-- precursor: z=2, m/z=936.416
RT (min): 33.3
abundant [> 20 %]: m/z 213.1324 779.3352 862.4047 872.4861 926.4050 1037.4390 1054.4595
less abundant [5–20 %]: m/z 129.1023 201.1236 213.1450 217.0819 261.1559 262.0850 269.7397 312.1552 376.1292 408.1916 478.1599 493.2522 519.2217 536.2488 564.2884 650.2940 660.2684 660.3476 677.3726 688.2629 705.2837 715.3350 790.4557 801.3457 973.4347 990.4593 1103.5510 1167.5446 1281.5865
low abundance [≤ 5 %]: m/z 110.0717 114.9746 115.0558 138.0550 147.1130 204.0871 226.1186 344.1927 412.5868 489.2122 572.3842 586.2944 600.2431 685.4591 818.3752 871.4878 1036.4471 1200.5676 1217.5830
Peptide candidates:
#1 ISENM(ox)NLQFENQM(ox)NK, probability 0.99
Share of listed intensity explained: 58%
Measured neutral mass: 1870.817 Da
Fragment annotation: y1-H2O (129.1023) | y1 (147.1130) | b2 (201.1236) | int SE (217.0819) | y2 (261.1559) | int NM(ox) (262.0850) | b3-H2O (312.1552) | y3-CH4SO (344.1927) | int NM(ox)N (376.1292) | y3 (408.1916) | int SENM(ox) (478.1599) | int NM(ox)NL (489.2122) | y4-NH3 (519.2217) | y4 (536.2488) | y5-CH4SO (586.2944) | y5 (650.2940) | b6-NH3 (688.2629) | b6 (705.2837) | y6-CH4SO (715.3350) | y6 (779.3352) | b7-NH3 (801.3457) | b7 (818.3752) | y7-CH4SO (862.4047) | y7 (926.4050) | y8-CH4SO (990.4593) | y8-H2O (1036.4471) | y8-NH3 (1037.4390) | y8 (1054.4595) | y9-CH4SO (1103.5510) | y9 (1167.5446) | y10 (1281.5865)

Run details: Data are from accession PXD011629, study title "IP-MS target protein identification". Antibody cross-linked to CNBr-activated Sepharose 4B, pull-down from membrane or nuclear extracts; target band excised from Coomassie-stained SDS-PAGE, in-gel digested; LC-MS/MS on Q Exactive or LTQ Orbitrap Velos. Protease used: trypsin. Tandem mass spectra were obtained by HCD.